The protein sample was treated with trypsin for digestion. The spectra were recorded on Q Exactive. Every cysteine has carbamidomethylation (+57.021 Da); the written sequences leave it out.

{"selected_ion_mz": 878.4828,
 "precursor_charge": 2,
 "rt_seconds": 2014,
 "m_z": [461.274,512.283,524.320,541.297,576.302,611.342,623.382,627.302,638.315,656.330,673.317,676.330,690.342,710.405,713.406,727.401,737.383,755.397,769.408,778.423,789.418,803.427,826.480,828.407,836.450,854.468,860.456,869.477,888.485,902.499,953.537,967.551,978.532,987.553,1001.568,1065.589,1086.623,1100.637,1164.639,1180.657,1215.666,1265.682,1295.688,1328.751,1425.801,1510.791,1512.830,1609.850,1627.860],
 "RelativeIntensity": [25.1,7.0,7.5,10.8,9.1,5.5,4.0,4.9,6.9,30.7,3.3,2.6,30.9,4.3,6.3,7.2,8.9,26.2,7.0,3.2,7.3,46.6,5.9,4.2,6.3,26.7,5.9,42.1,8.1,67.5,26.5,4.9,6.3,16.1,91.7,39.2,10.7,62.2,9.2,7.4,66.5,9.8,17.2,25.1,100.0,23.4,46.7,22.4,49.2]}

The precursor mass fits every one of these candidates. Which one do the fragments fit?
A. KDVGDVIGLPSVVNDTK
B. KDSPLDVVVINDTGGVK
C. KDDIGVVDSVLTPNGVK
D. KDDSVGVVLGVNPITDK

B = KDSPLDVVVINDTGGVK. Matched b and y ions: 7 for A, 22 for B, 5 for C and 3 for D.

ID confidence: confident
Peak assignments: y5 at 461.274; b5 at 541.297; y6 at 576.302; int PLDVVV at 623.382; b6-H2O at 638.315; b6 at 656.330; y7-NH3 at 673.317; y7 at 690.342; y14++ at 713.406; a7 at 727.401; b7-H2O at 737.383; b7 at 755.397; y8 at 803.427; b8-H2O at 836.450; b8 at 854.468; precursor-H2O++ at 869.477; y9 at 902.499; b9 at 953.537; y10 at 1001.568; y11 at 1100.637; b11 at 1180.657; y12 at 1215.666; b12 at 1295.688; y13 at 1328.751; y14 at 1425.801; b15 at 1510.791; y15 at 1512.830; b16 at 1609.850; y16 at 1627.860